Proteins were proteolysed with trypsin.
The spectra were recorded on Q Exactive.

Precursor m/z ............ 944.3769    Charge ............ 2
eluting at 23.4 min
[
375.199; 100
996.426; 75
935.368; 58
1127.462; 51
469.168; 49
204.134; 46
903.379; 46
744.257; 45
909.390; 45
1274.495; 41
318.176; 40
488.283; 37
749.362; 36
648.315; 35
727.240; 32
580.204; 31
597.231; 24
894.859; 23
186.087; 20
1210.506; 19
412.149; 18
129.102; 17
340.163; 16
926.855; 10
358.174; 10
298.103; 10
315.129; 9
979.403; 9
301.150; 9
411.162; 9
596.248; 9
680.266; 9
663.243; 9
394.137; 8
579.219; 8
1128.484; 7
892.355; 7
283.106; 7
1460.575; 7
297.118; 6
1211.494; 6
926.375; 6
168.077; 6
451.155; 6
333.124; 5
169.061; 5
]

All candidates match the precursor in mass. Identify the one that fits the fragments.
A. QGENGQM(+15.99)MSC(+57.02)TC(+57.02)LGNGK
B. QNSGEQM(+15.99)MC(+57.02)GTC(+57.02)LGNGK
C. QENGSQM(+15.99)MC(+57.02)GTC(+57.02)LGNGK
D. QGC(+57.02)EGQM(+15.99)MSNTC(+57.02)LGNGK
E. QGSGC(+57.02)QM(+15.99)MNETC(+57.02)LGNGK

Answer: A

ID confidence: 99%
Ion assignments: y2 (204.134); y3 (318.176); y4 (375.199); y5 (488.283); y6 (648.315); y7 (749.362); y8 (909.390); y9 (996.426); y10 (1127.462); y11 (1274.495); b2 (186.087); b3 (315.129); y1-H2O (129.102); y3-NH3 (301.150); y4-NH3 (358.174); y8-NH3 (892.355); y9-NH3 (979.403); y11-CH4SO (1210.506); b2-H2O (168.077); b2-NH3 (169.061); b3-H2O (297.118); b3-NH3 (298.103); b4-H2O (411.162); b4-NH3 (412.149); b5-NH3 (469.168); b6-H2O (596.248); b6-NH3 (597.231); b7-NH3 (744.257); parent-H2O++ (935.368); internal-GQM(+15.99) (333.124)